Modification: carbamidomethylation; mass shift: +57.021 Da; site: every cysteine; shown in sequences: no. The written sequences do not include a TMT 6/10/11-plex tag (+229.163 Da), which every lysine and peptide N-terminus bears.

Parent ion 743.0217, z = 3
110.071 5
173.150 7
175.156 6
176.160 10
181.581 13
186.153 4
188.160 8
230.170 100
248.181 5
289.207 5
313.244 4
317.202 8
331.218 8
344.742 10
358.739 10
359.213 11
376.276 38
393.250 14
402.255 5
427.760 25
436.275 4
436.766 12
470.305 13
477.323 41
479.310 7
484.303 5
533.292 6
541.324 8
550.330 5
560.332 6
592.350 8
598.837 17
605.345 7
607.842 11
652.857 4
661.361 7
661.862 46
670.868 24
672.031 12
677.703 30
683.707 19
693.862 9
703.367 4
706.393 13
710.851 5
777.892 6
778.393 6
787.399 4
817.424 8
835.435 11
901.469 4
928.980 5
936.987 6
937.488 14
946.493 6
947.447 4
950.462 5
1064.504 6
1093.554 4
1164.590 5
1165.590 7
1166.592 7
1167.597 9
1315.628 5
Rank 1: EKS[Phospho]S[Phospho]INDENDTK
Estimated probability: 0.99
Mods: phosphorylation on S3 and phosphorylation on S4
Formula: C78[13C]12H152N19[15N]3O38P2
Monoisotopic mass: 2226.0427 Da
Bond coverage: 9 of 11
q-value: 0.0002
Fragment assignments:
110.071 5 none
173.150 7 none
175.156 6 none
176.160 10 none
181.581 13 none
186.153 4 none
188.160 8 none
230.170 100 whole tag
248.181 5 none
289.207 5 none
313.244 4 none
317.202 8 none
331.218 8 a1
344.742 10 none
358.739 10 b2^2+
359.213 11 b1
376.276 38 y1
393.250 14 b3-H3PO4^2+
402.255 5 none
427.760 25 none
436.275 4 none
436.766 12 none
470.305 13 none
477.323 41 y2
479.310 7 none
484.303 5 none
533.292 6 b5-H3PO4^2+
541.324 8 none
550.330 5 none
560.332 6 none
592.350 8 y3
598.837 17 none
605.345 7 none
607.842 11 none
652.857 4 none
661.361 7 none
661.862 46 none
670.868 24 none
672.031 12 none
677.703 30 none
683.707 19 none
693.862 9 none
703.367 4 none
706.393 13 y4
710.851 5 none
777.892 6 none
778.393 6 none
787.399 4 none
817.424 8 y5-H2O
835.435 11 y5
901.469 4 none
928.980 5 none
936.987 6 none
937.488 14 none
946.493 6 none
947.447 4 none
950.462 5 y6
1064.504 6 y7
1093.554 4 none
1164.590 5 none
1165.590 7 none
1166.592 7 none
1167.597 9 none
1315.628 5 none

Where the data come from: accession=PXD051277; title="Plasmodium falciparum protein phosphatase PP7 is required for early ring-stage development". Organism(s): Plasmodium falciparum 3D7. Experimental condition: strain: 3D7 DiCre PP7-HA:loxP; material: schizonts (saponin-lysed parasite pellet); medium: RPMI 1640 with Albumax II in human erythrocytes; extract: SMOAC phosphopeptide enrichment, basic reversed-phase fractionation; tmt channels: vehicle (DMSO) vs rapamycin-induced PP7 disruption, 5 each; fraction: fraction 4. Digestion of the proteins employed trypsin. MS instrument: Orbitrap Eclipse | fragmentation: HCD.